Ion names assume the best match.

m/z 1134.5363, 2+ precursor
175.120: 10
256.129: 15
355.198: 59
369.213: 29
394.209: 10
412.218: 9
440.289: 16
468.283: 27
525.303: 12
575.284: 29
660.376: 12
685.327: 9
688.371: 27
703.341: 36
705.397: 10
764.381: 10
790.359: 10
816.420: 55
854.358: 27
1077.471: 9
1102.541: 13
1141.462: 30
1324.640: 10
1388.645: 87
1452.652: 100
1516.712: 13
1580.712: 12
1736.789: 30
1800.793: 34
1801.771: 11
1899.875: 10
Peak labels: 175.120 -> y1; 854.358 -> y7; 1141.462 -> y10; 1452.652 -> y13; 1580.712 -> y14; 1800.793 -> y16; 1899.875 -> y17; 369.213 -> b4; 468.283 -> b5; 525.303 -> b6; 688.371 -> b7; 816.420 -> b8; 1077.471 -> y10-64; 1388.645 -> y13-64; 1516.712 -> y14-64; 1736.789 -> y16-64; 440.289 -> a5; 660.376 -> a7; 1102.541 -> precursor-64(2+); 256.129 -> int PSA; 355.198 -> int PSAV; 412.218 -> int PSAVG; 575.284 -> int PSAVGY
Peptide call: IPSAVGYQPTLATDM(ox)GAM(ox)QER
P(correct): 90%
Alternative assignments: none
Modifications: oxidation on M15 and oxidation on M18
Mass error: +0.8 ppm
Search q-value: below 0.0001
Protein match: ATP synthase subunit beta (atpD, A1B8P0)
Neutral mass: 2267.058 Da
Order not fixed by the main ion series: I1-A4, P9-L11, A12-D14, M15-E20

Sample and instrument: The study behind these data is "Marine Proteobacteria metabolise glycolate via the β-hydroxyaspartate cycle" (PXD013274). This sample is of Paracoccus denitrificans PD1222 origin. Experimental condition: strain: PD1222; material: cells; time: mid-exponential phase; extract: SDS lysate, tryptic peptides (SP3). The digestion used trypsin. Instrument for these spectra: Q Exactive.